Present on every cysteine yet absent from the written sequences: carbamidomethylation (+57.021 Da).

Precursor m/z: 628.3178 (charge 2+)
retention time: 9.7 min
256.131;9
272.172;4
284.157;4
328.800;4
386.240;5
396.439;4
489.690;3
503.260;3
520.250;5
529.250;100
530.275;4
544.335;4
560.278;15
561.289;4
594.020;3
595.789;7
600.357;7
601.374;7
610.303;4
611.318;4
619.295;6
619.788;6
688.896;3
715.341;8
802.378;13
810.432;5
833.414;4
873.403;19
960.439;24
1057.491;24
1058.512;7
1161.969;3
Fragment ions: 715.341 is y6, 802.378 is y7, 873.403 is y8, 960.439 is y9, 1057.491 is y10, 529.250 is y10^2, 520.250 is y10-18^2, 256.131 is internal PSA
Proposed sequence: VVPSASGEPQER
Confidence: 90%
Modifications: none
Chemical formula: C52H86N16O20
Precursor mass error: +0.5 ppm
Matched intensity: 63%
Backbone bonds with an ion: 5 of 11
From protein: Molecular chaperone DnaJ (BHS09_15330, A0AAE6FZR9)
Location: 267-278
Protein's organism: Myxococcus xanthus

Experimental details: Biological source: Myxococcus xanthus. Conditions of this sample: material: cells; treatment: biotin 100 µM and cephalexin 35 µg/ml; time: 4 h; medium: 1% CTT liquid medium; extract: streptavidin enrichment of biotinylated proteins, on-bead tryptic digest. The proteins underwent trypsin digestion. Peptides were fragmented with HCD and the spectra were recorded on Orbitrap Exploris 480.